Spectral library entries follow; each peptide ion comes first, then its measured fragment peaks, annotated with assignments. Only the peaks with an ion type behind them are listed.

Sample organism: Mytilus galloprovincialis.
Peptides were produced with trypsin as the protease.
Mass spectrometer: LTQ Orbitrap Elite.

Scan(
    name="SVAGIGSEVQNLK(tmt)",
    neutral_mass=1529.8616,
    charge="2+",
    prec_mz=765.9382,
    masses=[102.05,143.12,145.06,159.11,171.11,187.11,217.08,228.13,230.17,240.13,243.11,256.09,258.14,274.10,287.17,297.16,299.17,315.17,373.17,376.28,489.36,603.40,714.43,731.46,830.53,1103.62],
    heights=[47,170,67,999,169,575,67,117,566,103,46,185,260,120,108,135,55,329,47,695,377,452,160,463,240,240],
    label=["immonium E","internal-VA-CO","internal-GS","a2","internal-VA","b2","internal-SE","internal-VQ","cleaved tag","b3-H2O","internal-QN","internal-GSE-H2O","b3","internal-GSE","a4","b4-H2O","internal-AGIG","b4","internal-GSEV","y1","y2","y3","y4-NH3","y4","y5","y8"]
)
Confidence: 99%

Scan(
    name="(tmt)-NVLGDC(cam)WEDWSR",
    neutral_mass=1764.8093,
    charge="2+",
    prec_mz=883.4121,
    masses=[112.09,133.04,158.09,175.12,230.17,245.13,262.15,316.22,333.09,344.21,415.29,443.28,448.23,556.37,563.26,613.39,728.41,888.44,1038.41,1203.56,1318.58],
    heights=[64,95,86,405,999,71,113,215,127,598,373,228,722,151,165,95,272,143,242,93,74],
    label=["immonium R-NH3","immonium C(cam)","y1-NH3","y1","cleaved tag","y2-NH3","y2","a1","internal-GDC(cam)","b1","a2","b2","y3","b3","y4","b4","b5","b6","y7","b8","b9"]
)
Confidence: 99%

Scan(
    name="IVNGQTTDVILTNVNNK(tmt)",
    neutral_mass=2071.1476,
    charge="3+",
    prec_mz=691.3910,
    masses=[185.17,213.16,230.17,376.28,473.29,490.32,587.33,604.36,703.43,811.40,817.47,829.41,901.49,918.52],
    heights=[197,93,999,525,35,200,67,416,91,37,55,116,69,58],
    label=["a2","b2","cleaved tag","y1","y2-NH3","y2","y3-NH3","y3","y4","b8-H2O","y5","b8","y6-NH3","y6"]
)
Confidence: 99%